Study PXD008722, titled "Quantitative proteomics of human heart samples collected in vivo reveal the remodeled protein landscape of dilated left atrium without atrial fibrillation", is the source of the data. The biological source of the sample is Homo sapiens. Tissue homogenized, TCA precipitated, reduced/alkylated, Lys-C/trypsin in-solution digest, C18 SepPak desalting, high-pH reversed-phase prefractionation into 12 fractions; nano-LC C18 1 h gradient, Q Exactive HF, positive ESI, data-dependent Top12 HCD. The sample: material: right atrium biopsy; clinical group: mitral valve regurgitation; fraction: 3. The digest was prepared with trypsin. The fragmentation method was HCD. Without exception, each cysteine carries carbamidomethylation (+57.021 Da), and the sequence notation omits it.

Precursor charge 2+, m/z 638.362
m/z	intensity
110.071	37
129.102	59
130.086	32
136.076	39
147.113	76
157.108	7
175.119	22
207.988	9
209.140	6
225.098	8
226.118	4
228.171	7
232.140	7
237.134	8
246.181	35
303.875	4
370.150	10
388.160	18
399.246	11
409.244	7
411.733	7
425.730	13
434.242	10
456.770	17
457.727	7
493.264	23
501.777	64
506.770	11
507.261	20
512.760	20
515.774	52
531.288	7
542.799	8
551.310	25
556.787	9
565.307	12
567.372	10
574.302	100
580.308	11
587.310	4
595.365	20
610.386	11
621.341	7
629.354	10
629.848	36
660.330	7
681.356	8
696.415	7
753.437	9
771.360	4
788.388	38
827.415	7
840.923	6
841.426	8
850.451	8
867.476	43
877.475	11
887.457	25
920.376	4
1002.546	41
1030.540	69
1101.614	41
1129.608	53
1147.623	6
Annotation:
147.113: y1 +K
246.181: y2 +V
409.244: y3 +Y
580.308: y5 +GN
681.356: y6 +T
877.475: y8 +PV
399.246: b3 +RKN
595.365: b5 +PV
696.415: b6 +T
753.437: b7 +G
867.476: b8 +N
434.242: b8^2
1030.540: b9 +Y
515.774: b9^2
1129.608: b10 +V
565.307: b10^2
129.102: y1-H2O
130.086: y1-NH3
228.171: y2-H2O
551.310: y10-H2O^2
850.451: b8-NH3
425.730: b8-NH3^2
506.770: b9-H2O^2
507.261: b9-NH3^2
567.372: a5
1002.546: a9
1101.614: a10
629.354: precursor-H2O^2
629.848: precursor-NH3^2
136.076: Y immonium
Shortlist: {"RKNPVTGNYVK": 0.99}
Modified residues: none | Share of listed intensity explained: 60% | Bonds covered: 7 of 10 | From protein: 5'-AMP-activated protein kinase catalytic subunit alpha-2 (PRKAA2, P54646) | Precursor neutral mass: 1274.709 Da | Residues the ladder does not order: R1-N3, P4-V5